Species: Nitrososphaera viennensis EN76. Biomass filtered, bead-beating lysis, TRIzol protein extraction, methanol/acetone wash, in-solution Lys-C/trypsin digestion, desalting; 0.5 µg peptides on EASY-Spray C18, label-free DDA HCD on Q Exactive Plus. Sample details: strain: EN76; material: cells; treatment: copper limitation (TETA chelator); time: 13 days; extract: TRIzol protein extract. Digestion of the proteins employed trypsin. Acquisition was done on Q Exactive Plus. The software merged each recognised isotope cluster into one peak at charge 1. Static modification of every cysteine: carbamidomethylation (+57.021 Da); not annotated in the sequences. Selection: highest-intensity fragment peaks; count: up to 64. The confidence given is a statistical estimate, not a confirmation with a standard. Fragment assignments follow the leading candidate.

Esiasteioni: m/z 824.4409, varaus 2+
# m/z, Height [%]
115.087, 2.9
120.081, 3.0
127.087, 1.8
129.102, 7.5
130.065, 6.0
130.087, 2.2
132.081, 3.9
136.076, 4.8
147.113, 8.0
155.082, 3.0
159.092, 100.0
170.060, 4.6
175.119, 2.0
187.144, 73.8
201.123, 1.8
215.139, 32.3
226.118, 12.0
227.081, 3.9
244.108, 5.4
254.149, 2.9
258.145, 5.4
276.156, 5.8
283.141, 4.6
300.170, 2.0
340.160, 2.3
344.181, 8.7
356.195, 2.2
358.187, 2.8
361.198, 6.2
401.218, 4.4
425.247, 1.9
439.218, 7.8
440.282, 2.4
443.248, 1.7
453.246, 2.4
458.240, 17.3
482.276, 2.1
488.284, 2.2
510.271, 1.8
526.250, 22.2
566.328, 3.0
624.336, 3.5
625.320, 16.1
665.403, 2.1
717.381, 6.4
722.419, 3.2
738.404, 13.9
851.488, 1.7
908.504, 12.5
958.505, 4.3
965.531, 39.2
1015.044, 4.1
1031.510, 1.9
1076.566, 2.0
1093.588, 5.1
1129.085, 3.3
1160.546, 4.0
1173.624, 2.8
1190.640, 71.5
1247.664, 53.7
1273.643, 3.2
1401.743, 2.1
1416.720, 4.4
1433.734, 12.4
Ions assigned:
127.087,GP-28 internal
129.102,y1-18
130.087,y1-17
136.076,Imm-Y
147.113,y1
155.082,GP internal
159.092,Imm-W
187.144,a2
215.139,b2
226.118,PQ internal
244.108,WG internal
258.145,y2-18
276.156,y2
283.141,GPQ internal
300.170,LW internal
340.160,GPQG internal
356.195,QGGI internal
401.218,b3
439.218,y3
453.246,PQGGI internal
458.240,b4
526.250,y4
566.328,PQGGII internal
624.336,y12(2+)
625.320,y5
717.381,y13(2+)
738.404,y6
851.488,y7
908.504,y8
965.531,y9
1076.566,y10-17
1093.588,y10
1173.624,y11-17
1190.640,y11
1247.664,y12
1416.720,y13-17
1433.734,y13
What it could be:
#1 TLWGPQGGIIVSYEK (confident, 99%)
Modifications: none
Theoretical neutral mass: 1646.8668 Da
Error: +0.3 ppm
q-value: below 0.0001
Order taken from the database: T1-L2